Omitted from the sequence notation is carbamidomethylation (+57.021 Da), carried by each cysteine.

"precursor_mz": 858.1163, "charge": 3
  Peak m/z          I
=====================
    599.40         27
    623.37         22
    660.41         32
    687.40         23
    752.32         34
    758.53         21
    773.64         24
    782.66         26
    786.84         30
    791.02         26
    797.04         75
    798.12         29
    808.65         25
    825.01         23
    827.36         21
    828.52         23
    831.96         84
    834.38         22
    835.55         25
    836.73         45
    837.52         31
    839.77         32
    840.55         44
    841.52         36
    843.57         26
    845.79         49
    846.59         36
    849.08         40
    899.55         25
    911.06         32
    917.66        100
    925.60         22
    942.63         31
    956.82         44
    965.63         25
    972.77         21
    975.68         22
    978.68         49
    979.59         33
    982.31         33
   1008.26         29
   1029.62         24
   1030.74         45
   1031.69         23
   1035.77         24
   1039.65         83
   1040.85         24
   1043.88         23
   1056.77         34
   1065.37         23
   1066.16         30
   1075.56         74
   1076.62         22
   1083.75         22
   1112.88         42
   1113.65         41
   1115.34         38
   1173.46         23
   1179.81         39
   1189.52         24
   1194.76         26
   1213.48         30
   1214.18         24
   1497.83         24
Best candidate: SGNNLITEQILEANPLLESFGNAK
P(correct): 90%
Modifications: none; Precursor error: +3.5 ppm; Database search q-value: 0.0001; Residues whose order the peaks leave open: S1-L5, T7-Q9, I10-A13, S19-A23
What each peak is:
| m/z | ion |
|---|---|
| 599.40 | b6 |
| 623.37 | y6 |
| 752.32 | y7 |
| 808.65 | y15 2+ |
| 911.06 | b17 2+ |
| 975.68 | b18 2+ |
| 978.68 | y9 |
| 979.59 | y9 iso1 |
| 1043.88 | y19 2+ |
| 1075.56 | y10 |
| 1076.62 | y10 iso1 |
| 1083.75 | b20-H2O 2+ |
| 1189.52 | y11 |
| 1213.48 | b23 2+ |
| 1497.83 | b14 |

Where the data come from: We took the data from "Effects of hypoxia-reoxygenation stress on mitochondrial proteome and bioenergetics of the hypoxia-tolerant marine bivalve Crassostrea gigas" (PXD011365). Species of origin: Magallana gigas. Sample details: material: gill mitochondria; extract: phosphoprotein-enriched mitochondrial proteins. Protease: trypsin. MS2 resolution: low (0.5 m/z tolerance).